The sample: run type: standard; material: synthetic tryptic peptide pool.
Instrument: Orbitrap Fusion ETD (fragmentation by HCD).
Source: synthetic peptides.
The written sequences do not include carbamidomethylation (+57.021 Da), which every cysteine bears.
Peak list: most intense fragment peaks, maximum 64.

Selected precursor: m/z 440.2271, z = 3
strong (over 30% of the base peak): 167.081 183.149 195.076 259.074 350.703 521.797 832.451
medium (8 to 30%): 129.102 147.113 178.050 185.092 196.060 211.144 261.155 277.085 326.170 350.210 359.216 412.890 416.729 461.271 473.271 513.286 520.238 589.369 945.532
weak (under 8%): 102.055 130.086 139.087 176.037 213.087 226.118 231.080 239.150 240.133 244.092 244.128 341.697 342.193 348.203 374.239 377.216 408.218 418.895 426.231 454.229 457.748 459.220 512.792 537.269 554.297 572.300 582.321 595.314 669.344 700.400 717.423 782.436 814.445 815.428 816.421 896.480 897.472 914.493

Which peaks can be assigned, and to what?
102.06,a1
129.10,y1-H2O
130.09,y1-NH3
147.11,y1
183.15,int PI-CO
211.14,int PI
213.09,b2-CH4SO
244.09,int DQ
244.13,y2-NH3
259.07,b2-H2O
261.16,y2
277.09,b2
326.17,int PID
348.20,y9 3+
350.21,y6-H2O 2+
350.70,y6-NH3 2+
359.22,y6 2+
374.24,y3
408.22,y7-NH3 2+
416.73,y7 2+
418.90,prec-CH4SO 3+
454.23,int PIDQ
459.22,int DQKS
461.27,y4
473.27,y8 2+
512.79,y9-H2O 2+
513.29,y9-NH3 2+
521.80,y9 2+
582.32,int PIDQK
589.37,y5
595.31,y10 2+
700.40,y6-NH3
717.42,y6
814.45,y7-H2O
815.43,y7-NH3
816.42,y7-NH3 13C
832.45,y7
945.53,y8

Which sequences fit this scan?
EM(ox)PIDQKSLNK
Certainty: 99%